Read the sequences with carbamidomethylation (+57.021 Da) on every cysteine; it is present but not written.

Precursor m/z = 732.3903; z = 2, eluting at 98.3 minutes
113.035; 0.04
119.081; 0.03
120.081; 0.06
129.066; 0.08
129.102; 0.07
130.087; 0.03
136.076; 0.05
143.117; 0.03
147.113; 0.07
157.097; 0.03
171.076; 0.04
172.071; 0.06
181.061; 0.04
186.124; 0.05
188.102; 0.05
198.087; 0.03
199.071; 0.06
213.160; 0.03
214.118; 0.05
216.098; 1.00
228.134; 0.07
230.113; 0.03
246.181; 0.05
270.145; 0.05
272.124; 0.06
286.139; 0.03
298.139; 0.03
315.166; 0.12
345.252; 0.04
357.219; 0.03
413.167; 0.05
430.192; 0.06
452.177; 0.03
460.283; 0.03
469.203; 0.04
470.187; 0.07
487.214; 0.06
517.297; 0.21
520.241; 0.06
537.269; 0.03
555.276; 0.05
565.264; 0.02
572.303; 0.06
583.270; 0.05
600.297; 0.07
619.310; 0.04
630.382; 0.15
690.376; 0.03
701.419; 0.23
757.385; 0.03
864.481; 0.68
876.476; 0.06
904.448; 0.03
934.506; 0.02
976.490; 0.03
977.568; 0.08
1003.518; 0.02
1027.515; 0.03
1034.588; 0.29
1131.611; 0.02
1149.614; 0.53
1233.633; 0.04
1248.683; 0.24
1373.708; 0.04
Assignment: TNVDGIYAIGDVVK (prob. 0.50) / TNVDGIYALGDVVK (prob. 0.50)
Leucine and isoleucine cannot be told apart here.
Observed mass: 1462.766 Da
Fragment assignments under the best match: 129.10 = y1-H2O; 130.09 = y1-NH3; 136.08 = Imm-Y; 147.11 = y1; 186.12 = int. NV-CO; 188.10 = a2; 198.09 = b2-H2O; 199.07 = b2-NH3; 214.12 = int. NV; 216.10 = b2; 246.18 = y2; 272.12 = int. VDG; 286.14 = int. DGI; 298.14 = b3-NH3; 315.17 = b3; 345.25 = y3; 413.17 = b4-NH3; 430.19 = b4; 469.20 = b5-H2O; 470.19 = b5-NH3; 487.21 = b5; 517.30 = y5; 572.30 = a6; 583.27 = b6-NH3; 600.30 = b6; 630.38 = y6; 701.42 = y7; 864.48 = y8; 977.57 = y9; 1034.59 = y10; 1131.61 = y11-H2O; 1149.61 = y11; 1248.68 = y12

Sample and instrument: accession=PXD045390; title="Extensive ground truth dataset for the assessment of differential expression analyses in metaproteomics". The proteins had been digested by trypsin. Spectra from Orbitrap Exploris 480, fragmentation method HCD.